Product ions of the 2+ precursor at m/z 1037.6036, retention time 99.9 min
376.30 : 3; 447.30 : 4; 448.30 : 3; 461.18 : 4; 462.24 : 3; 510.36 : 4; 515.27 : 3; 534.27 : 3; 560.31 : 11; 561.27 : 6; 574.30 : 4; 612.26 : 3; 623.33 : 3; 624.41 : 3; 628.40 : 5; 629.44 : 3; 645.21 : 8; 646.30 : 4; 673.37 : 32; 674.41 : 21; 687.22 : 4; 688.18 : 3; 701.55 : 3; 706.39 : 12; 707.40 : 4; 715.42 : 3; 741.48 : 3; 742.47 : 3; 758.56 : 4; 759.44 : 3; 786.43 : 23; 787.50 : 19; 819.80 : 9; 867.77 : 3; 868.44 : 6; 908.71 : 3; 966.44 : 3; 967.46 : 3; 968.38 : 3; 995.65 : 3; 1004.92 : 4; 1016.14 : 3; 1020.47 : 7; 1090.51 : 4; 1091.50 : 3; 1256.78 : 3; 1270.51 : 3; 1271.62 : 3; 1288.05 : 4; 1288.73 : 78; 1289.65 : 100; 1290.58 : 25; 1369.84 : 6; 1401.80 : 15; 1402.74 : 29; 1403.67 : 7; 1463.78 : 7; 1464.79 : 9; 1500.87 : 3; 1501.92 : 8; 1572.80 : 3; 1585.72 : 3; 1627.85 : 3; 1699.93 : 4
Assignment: LLIYAVLPTGDVIGDSAK(+229.16)
Probability correct: 99%
Mods: a TMT 6/10/11-plex tag on K18 | Calculated monoisotopic mass: 2073.1924 Da | Precursor mass error: +0.1 ppm | Intensity explained: 37% | Backbone bonds with an ion: 9 of 17 | Taxon: Homo sapiens | Neutral mass: 2073.193 Da | Stretches of unproven order: L1-A5, P8-T9, G10-V12, G14-D15
Ion assignments: 376.30 is y1, 447.30 is y2, 534.27 is y3, 706.39 is y5, 819.80 is y6, 1090.51 is y9, 1288.73 is y11, 1401.80 is y12, 701.55 is y12^2, 1500.87 is y13, 574.30 is b5, 673.37 is b6, 786.43 is b7, 1627.85 is b16, 1271.62 is y11-17, 758.56 is a7, 707.40 is y5 13C, 1091.50 is y9 13C

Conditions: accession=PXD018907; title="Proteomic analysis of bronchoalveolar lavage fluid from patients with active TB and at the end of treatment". The sample analysed here came from Homo sapiens. Experimental condition: material: bronchoalveolar lavage fluid supernatant; mixed groups: active TB pretreatment and end of treatment in one TMT set; extract: albumin and IgG depleted, C18 StageTip fractionated peptides; fraction: fraction 7. For digestion, trypsin was used. Which instrument and fragmentation? Orbitrap Fusion Lumos and CID. Low-resolution MS/MS; allow 0.5 m/z on fragment masses.